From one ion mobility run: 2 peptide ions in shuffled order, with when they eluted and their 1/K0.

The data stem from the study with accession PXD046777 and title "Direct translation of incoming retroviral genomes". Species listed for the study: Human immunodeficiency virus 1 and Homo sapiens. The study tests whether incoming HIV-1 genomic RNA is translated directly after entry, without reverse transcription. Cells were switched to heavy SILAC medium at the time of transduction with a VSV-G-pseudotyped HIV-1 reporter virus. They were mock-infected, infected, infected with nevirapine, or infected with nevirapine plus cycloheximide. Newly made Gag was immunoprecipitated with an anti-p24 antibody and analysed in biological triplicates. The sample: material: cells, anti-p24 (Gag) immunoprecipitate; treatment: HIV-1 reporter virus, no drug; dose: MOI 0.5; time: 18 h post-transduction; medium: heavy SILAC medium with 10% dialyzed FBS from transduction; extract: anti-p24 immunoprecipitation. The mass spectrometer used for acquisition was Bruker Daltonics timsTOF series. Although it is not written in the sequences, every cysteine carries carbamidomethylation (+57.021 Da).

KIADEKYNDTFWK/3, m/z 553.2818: 13.9 min, 1/K0 0.864
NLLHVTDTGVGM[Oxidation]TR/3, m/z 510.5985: 14.2 min, 1/K0 0.829